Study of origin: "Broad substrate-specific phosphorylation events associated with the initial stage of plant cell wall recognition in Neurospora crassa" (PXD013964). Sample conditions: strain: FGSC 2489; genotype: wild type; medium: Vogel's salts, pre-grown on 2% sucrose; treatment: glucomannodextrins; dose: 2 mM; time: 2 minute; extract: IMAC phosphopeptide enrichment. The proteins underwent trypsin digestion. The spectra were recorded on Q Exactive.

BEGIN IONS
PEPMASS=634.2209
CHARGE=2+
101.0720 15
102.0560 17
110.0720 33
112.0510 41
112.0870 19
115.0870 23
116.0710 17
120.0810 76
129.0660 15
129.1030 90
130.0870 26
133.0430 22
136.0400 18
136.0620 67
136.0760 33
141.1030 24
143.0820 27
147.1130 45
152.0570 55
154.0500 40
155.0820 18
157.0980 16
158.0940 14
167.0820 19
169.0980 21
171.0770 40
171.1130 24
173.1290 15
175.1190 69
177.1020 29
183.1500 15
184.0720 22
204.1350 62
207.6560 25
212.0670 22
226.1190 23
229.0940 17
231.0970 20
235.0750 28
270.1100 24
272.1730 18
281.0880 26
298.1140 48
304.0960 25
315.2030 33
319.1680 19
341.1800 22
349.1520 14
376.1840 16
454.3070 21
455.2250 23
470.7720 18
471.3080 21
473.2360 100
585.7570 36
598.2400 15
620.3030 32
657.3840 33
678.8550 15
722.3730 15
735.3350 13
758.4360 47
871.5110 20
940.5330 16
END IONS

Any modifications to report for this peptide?
Yes, record oxidation on M2 and phosphorylation on S3.

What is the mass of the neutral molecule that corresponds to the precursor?
(m/z − 1.00728) × 2 = 1266.427 Da.

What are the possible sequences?
SM[+15.9949]S[+79.9663]MDFPGDGK
Conf.: probable, 90%
Alternatives: none close

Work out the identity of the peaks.
| m/z | ion |
|---|---|
| 147.1130 | y1 |
| 204.1350 | y2 |
| 376.1840 | y4 |
| 473.2360 | y5 |
| 620.3030 | y6 |
| 735.3350 | y7 |
| 235.0750 | b2 |
| 129.1030 | y1-H2O |
| 130.0870 | y1-NH3 |
| 455.2250 | y5-H2O |
| 171.0770 | b2-CH4SO |
| 304.0960 | b3-H3PO4 |
| 270.1100 | int. PGD |
| 120.0810 | imm. F |

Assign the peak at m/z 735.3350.
The peak at m/z 735.3350 is assigned to y7, which represents the last 7 residues (DFPGDGK), charge 1+.

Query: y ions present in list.
y1, y2, y4, y5, y6 and y7.

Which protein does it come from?
Glycerophosphocholine phosphodiesterase Gde1 (NCU01747, Q1K5R7), residues 946 to 956.

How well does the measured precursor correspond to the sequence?
Calculated m/z 634.2222 implies an error of -2.0 ppm.